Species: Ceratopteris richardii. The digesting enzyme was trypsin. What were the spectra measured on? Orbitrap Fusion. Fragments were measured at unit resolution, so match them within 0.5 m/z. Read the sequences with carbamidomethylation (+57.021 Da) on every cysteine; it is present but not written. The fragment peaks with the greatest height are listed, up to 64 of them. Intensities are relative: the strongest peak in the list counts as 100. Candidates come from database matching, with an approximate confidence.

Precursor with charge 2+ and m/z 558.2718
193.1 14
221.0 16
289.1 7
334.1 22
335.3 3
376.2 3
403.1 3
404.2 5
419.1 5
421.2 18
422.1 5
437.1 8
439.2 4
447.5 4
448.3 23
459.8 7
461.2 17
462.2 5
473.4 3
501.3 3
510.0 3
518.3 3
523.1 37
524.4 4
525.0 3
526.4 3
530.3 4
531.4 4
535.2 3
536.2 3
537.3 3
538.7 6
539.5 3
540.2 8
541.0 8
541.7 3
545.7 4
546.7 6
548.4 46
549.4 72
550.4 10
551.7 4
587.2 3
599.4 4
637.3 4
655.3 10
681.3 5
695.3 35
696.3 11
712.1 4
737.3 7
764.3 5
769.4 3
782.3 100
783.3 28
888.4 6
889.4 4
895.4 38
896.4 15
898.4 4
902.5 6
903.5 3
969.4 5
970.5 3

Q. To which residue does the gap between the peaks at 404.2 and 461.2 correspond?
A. A difference of 57.0 is observed; it matches glycine (G), residue mass 57.0.

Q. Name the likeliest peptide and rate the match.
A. GYLSFSGGEAK
Confidence: 0.99

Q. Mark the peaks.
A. 193.1 = a2, 221.0 = b2, 334.1 = b3, 403.1 = b4-H2O, 404.2 = y4, 421.2 = b4, 422.1 = b4 13C, 448.3 = y9 2+, 461.2 = y5, 462.2 = y5 13C, 540.2 = a5, 548.4 = y6, 549.4 = precursor-H2O 2+, 637.3 = b6-H2O, 655.3 = b6, 695.3 = y7, 696.3 = y7 13C, 764.3 = y8-H2O, 769.4 = b8, 782.3 = y8, 783.3 = y8 13C, 895.4 = y9, 896.4 = y9 13C, 898.4 = b9, 969.4 = b10, 970.5 = b10 13C

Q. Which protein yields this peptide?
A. Lipoxygenase (KP509_38G012900, A0A8T2Q1X5), residues 130 to 140; it is shared, with other genes numbering 1.